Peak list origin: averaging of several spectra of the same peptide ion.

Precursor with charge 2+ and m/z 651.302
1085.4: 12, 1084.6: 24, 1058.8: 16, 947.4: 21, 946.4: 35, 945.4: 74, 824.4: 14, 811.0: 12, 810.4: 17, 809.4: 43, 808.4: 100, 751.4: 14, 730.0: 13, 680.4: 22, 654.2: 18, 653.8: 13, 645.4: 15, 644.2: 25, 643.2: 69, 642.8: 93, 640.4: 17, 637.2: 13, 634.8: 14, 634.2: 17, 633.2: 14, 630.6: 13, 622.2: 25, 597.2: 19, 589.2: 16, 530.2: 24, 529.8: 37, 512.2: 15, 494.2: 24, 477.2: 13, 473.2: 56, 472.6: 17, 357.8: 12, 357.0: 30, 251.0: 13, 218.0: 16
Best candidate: NEIHGAAMMEAK (firm, 99%)
Explained intensity: 58%; Backbone bonds with an ion: 7 of 11
Peak assignments: y(2) = 218.0; y(6) = 680.4; y(7) = 751.4; y(8) = 808.4; y(9) = 945.4; y(9)(2+) = 473.2; y(10)(2+) = 529.8; b(3) = 357.0; b(4) = 494.2; b(6) = 622.2; b(8) = 824.4; b(10) = 1084.6; b(4)-17 = 477.2; parent-17(2+) = 643.2; y(8) isotope = 809.4; y(9) isotope = 946.4; b(10) isotope = 1085.4

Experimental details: The sample was obtained from Danio rerio. Precursor fragmentation: CID. Fragment masses are of low resolution, good to about 0.5 m/z.